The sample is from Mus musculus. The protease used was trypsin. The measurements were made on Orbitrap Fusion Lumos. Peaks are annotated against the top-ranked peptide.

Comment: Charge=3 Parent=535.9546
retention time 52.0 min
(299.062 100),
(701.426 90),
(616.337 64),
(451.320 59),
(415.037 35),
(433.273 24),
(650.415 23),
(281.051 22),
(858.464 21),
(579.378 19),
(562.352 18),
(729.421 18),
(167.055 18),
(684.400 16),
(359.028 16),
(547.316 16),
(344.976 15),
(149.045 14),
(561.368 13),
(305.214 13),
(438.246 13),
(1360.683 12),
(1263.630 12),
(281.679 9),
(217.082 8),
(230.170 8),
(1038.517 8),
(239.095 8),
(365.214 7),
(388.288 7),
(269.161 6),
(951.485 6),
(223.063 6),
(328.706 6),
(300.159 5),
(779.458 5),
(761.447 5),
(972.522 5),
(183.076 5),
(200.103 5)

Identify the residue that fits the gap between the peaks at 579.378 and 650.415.
Between the peaks lies a gap of 71.037, matching alanine (A), for which the residue mass is 71.037.

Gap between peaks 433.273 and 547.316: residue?
Observed 114.043, residue mass 114.043, matched to asparagine (N).

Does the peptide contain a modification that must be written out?
Yes. What should be reported: a TMTpro tag on the N-terminus, phosphorylation on S3 and a TMTpro tag on K8.

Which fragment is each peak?
y1 at 451.32; y2 at 579.38; y3 at 650.42; y4 at 779.46; b1 at 433.27; b2 at 547.32; y2-H2O at 561.37; y2-NH3 at 562.35; y2-NH3 2+ at 281.68; y4-H2O at 761.45; b3-H3PO4 at 616.34; b4-H3PO4 at 729.42; b5-H3PO4 at 858.46; tag ion at 305.21

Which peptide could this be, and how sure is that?
1. [+304.2071]-QNS[+79.9663]LEAQK[+304.2071] [99%]

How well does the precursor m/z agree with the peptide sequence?
The deviation from the calculated m/z of 535.9546 is 0.0 ppm.

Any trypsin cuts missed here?
Missed sites: 0.

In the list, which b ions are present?
b1 and b2.

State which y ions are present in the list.
y1, y2, y3 and y4.